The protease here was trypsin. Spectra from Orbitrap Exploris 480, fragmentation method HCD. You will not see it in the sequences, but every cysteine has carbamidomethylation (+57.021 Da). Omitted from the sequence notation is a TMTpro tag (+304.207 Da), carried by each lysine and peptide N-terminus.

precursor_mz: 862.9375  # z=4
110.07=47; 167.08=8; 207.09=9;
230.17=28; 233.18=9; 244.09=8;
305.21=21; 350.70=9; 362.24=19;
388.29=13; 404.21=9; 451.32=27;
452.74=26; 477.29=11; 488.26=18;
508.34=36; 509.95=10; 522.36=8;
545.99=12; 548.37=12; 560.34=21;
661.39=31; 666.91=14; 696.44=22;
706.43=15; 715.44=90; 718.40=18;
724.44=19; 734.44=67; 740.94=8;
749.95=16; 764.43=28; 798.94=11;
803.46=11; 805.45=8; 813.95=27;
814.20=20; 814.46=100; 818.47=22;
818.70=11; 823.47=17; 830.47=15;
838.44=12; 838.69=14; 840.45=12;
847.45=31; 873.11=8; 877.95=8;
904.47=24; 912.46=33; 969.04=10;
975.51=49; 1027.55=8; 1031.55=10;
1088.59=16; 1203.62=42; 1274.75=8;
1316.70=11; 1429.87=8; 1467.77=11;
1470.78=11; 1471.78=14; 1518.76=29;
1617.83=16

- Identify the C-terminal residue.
  K, lysine.

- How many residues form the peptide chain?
  24 residues.

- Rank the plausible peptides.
  GPTTGEGALDLSDVHS(ph)PPKS(ph)PEGK
Match probability: 99%

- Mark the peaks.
  Imm-H (110.07), internal GEG (244.09), whole tag (305.21), b1 (362.24), y1 (451.32), y2 (508.34), y8^3+ (509.95), b3 (560.34), b4 (661.39), y7-H3PO4^2+ (666.91), y8-H3PO4^2+ (715.44), b5 (718.40), y4 (734.44), y8^2+ (764.43), y9-H3PO4^2+ (798.94), y5-H3PO4 (803.46), precursor-H3PO4^4+ (838.44), precursor-H3PO4^4+ 13C (838.69), b6 (847.45), b15^2+ (877.95), b7 (904.47), b16-H3PO4^2+ (912.46), b8 (975.51), b9 (1088.59), b10 (1203.62), b11 (1316.70), y8-H3PO4 (1429.87), b13 (1518.76), b14 (1617.83)

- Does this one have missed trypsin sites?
  Missed sites: 1, after K19.